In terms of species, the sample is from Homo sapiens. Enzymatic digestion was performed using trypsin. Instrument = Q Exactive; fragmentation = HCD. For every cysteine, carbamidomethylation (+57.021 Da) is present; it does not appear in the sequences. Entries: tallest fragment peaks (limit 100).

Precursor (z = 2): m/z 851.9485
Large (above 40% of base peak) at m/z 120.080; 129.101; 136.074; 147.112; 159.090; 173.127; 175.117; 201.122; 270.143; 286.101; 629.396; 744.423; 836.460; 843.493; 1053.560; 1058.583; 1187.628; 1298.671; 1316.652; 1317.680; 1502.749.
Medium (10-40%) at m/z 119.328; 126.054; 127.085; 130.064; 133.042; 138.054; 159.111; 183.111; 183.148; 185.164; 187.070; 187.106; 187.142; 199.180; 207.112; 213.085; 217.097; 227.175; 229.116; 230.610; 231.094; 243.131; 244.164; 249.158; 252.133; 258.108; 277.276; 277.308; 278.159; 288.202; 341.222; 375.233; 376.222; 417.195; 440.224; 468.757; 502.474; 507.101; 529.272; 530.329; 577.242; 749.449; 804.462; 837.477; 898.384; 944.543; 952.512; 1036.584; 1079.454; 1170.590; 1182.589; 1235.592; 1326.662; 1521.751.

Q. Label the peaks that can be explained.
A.
175.117	y1 +R
288.202	y2 +L
530.329	y4 +EI
629.396	y5 +V
744.423	y6 +D
843.493	y7 +V
944.543	y8 +T
1058.583	y9 +N
1187.628	y10 +E
1316.652	y11 +E
1502.749	y13 +SV
201.122	b2 +VT
1170.590	y10-NH3
1298.671	y11-H2O
183.111	b2-H2O
270.143	b3-H2O
173.127	a2
417.195	int(TSVE)

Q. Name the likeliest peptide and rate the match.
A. VTSVEENTVDVEILR
Estimated confidence: high, 99%

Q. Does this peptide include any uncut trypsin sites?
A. No.

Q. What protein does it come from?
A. Desmocollin-2 (DSC2, Q02487), residues 361 to 375.

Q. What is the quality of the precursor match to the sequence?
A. The calculated m/z equals 851.9465; accordingly, the error equals +2.3 ppm.

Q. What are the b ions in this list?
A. b2.